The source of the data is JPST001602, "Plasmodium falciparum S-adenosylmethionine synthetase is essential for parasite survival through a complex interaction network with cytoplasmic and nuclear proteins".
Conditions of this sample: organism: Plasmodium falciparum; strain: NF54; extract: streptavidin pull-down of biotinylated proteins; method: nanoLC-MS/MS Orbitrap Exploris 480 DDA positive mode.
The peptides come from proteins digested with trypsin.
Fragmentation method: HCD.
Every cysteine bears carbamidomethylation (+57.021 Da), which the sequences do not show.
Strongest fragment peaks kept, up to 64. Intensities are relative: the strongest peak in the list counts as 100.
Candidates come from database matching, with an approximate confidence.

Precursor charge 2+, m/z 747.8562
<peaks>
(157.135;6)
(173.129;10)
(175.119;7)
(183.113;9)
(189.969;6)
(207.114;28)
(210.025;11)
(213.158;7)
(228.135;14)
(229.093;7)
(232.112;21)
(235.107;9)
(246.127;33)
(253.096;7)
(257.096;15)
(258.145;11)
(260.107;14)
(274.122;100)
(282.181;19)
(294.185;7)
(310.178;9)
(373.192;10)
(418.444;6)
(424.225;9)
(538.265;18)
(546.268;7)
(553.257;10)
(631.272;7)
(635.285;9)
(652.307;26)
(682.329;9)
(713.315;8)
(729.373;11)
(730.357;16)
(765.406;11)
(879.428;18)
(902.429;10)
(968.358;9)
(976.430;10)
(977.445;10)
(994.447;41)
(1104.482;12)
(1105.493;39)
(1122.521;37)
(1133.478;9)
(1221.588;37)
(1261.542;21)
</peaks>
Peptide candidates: {"LCVQDNINNNYK": "99%"}
Mods: only the fixed ones
Calculated mass: 1493.6933 Da
Precursor mass error: +3.1 ppm
Share of listed intensity explained: 55%
Bond coverage: 7 of 11
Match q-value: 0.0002
Precursor neutral mass: 1493.698 Da
Labelled peaks:
b2 274.122
y9-NH3 1105.493
y9 1122.521
y10 1221.588
a2 246.127
y5 652.307
internal CV-CO 232.112
y7 879.428
y4 538.265
internal VQ 228.135
internal CV 260.107
b3 373.192
y8-NH3 977.445
y9-NH3^2 553.257
y2 310.178
y5-NH3 635.285
y3 424.225
internal NN 229.093